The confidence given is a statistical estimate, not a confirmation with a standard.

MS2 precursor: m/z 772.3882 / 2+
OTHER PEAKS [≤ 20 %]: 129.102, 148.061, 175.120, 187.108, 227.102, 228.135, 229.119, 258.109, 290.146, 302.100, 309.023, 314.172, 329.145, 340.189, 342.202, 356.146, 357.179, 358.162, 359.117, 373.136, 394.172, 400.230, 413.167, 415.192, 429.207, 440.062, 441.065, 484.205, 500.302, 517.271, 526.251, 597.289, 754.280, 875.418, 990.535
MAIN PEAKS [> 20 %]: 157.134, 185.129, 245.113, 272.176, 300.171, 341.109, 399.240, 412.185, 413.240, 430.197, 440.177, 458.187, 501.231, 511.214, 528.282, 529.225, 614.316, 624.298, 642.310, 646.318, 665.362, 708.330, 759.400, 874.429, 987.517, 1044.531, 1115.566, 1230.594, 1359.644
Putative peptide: ALEDAGLDLEQVDR
Certainty: 99%
Close rivals: none
Molecular formula: C64H106N18O26
Mass error: +6.0 ppm
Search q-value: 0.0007
Neutral mass: 1542.762 Da
Order taken from the database: A1-L2, Q11-V12
Ion assignments: 175.120 = y1 +R | 290.146 = y2 +D | 517.271 = y4 +QV | 646.318 = y5 +E | 759.400 = y6 +L | 874.429 = y7 +D | 987.517 = y8 +L | 1044.531 = y9 +G | 1115.566 = y10 +A | 1230.594 = y11 +D | 1359.644 = y12 +E | 185.129 = b2 +AL | 314.172 = b3 +E | 429.207 = y7-NH3++ | 157.134 = a2 | 342.202 = internal LDL | 357.179 = internal EQV | 358.162 = internal LED | 373.136 = internal EDAG

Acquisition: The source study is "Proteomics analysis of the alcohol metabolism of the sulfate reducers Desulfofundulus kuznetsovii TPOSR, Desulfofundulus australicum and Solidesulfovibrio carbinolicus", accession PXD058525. Recorded for this sample: organism: Desulfofundulus kuznetsovii; strain: TPOSR; material: cells; genotype: wild type; treatment: electron donor: butanol; dose: 5 mM; medium: sulfate basal medium with cobalt and vitamin B12; time: mid-exponential phase; setting: 55 °C. The protease used was trypsin. The measurements used Orbitrap Exploris 480 as the mass spectrometer and HCD for fragmentation.